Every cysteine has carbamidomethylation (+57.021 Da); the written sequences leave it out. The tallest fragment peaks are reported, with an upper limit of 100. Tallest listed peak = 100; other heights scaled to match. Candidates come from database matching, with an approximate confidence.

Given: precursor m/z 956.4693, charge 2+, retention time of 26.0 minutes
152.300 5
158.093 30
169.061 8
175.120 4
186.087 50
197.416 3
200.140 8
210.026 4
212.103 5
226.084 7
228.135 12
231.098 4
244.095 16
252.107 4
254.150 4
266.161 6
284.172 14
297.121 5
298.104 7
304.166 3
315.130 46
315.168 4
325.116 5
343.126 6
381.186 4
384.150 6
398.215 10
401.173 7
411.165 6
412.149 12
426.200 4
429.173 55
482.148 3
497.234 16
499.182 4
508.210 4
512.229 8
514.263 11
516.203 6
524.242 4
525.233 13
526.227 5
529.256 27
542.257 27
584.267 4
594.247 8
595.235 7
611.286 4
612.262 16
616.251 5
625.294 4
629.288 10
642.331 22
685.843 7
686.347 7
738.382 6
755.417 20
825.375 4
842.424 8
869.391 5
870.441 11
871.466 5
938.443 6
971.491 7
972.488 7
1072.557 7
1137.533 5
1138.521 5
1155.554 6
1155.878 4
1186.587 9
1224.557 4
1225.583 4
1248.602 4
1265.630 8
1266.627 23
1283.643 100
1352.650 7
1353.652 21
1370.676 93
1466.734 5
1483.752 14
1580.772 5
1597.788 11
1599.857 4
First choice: NAENISPNTTDLIMNHK
Probability correct: 99%
Modified residues: none; Chemical formula: C79H130N24O29S; Monoisotopic mass: 1910.9156 Da; Precursor error: +4.4 ppm; Measured neutral mass: 1910.924 Da
Matched peaks:
mz,ion
158.093,a2
169.061,b2-NH3
186.087,b2
200.140,internal NI-CO
212.103,internal PN
228.135,internal NI
252.107,internal NH
266.161,y2-H2O
284.172,y2
297.121,b3-H2O
298.104,b3-NH3
315.130,b3
315.168,internal NIS
381.186,y3-NH3
398.215,y3
411.165,b4-H2O
412.149,b4-NH3
429.173,b4
512.229,y4-NH3
514.263,a5
524.242,b5-H2O
525.233,b5-NH3
529.256,y4
542.257,b5
612.262,b6-NH3
629.288,b6
685.843,y12²⁺
686.347,y12²⁺+i
755.417,y6
870.441,y7
971.491,y8
972.488,y8+i
1186.587,y10
1265.630,y11-H2O
1266.627,y11-NH3
1283.643,y11
1352.650,y12-H2O
1353.652,y12-NH3
1370.676,y12
1466.734,y13-NH3
1483.752,y13
1580.772,y14-NH3
1597.788,y14

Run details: Experimental condition: organism: Plasmodium falciparum; strain: NF54; extract: streptavidin pull-down of biotinylated proteins; method: nanoLC-MS/MS Orbitrap Exploris 480 DDA positive mode. Proteins were subjected to digestion with trypsin. Fragmentation: HCD.